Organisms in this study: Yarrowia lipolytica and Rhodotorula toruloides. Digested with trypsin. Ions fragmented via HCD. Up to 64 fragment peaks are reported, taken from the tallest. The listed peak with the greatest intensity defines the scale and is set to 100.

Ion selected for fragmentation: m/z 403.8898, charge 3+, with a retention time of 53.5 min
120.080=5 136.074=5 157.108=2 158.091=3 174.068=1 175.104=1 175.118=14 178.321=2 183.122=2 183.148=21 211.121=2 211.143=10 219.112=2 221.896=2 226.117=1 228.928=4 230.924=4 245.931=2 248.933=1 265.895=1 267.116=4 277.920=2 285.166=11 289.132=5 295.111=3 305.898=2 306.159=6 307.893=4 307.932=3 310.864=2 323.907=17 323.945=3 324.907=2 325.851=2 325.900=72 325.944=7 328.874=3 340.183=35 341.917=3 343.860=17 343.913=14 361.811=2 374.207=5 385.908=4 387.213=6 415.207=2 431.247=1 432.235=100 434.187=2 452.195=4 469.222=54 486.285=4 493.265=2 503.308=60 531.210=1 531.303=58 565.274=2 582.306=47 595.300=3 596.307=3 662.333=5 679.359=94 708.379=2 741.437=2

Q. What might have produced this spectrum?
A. RAGFVPLYMR - 99%

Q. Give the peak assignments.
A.
- 120.080: imm F
- 136.074: imm Y
- 157.108: y1-H2O
- 158.091: y1-NH3
- 175.118: y1
- 183.148: internal-PL-CO
- 211.121: b2-NH3
- 211.143: internal-PL
- 267.116: internal-YM-CO
- 285.166: b3
- 289.132: y2-NH3
- 295.111: internal-YM
- 306.159: y2
- 340.183: y5(2+)
- 374.207: internal-PLY
- 415.207: b4-NH3
- 432.235: b4
- 452.195: y3-NH3
- 469.222: y3
- 503.308: a5
- 531.303: b5
- 565.274: y4-NH3
- 582.306: y4
- 662.333: y5-NH3
- 679.359: y5
- 741.437: b7